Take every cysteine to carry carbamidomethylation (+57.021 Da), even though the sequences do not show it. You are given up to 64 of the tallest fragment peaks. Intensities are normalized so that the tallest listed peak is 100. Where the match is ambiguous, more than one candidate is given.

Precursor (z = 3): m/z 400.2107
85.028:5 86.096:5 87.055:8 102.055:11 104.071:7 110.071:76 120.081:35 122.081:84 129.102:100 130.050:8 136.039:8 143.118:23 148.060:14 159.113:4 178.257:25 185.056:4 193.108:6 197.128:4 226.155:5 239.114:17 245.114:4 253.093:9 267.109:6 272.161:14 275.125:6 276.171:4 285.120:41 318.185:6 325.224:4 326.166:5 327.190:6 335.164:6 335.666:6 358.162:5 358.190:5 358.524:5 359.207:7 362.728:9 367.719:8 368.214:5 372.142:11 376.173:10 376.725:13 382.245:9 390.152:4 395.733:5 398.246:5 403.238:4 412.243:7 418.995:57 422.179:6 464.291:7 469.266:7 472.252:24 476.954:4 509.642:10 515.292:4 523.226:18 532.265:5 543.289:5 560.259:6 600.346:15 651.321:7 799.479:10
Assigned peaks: 87.055 imm(N), 102.055 imm(E), 110.071 imm(H), 129.102 b2++, 130.050 y1-H2O, 148.060 y1, 318.185 b6-H2O++, 327.190 b6++, 367.719 b7-H2O++, 368.214 b7-NH3++, 376.725 b7++, 403.238 b8-H2O++, 412.243 b8++, 469.266 b9++
Peptide matches:
- KKAHTSVANNE, firm
Elemental formula: C49H83N17O18; Theoretical neutral mass: 1197.6102 Da; Error: +0.1 ppm; Matched intensity: 32%; Bonds covered: 6 of 10; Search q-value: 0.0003; Source protein: Uncharacterized protein NKAPD1 (NKAPD1, Q6ZUT1); Position in protein: 256-266; Order not fixed by the main ion series: A3-S6

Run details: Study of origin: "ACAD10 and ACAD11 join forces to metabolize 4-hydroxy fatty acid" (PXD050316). The analysed material came from Homo sapiens. Sample conditions: material: cell lysate affinity pull-down; extract: anti-HA pull-down. The protease here was Glu-C. The peptide ions were fragmented by HCD; the mass spectrometer was Orbitrap Fusion Lumos.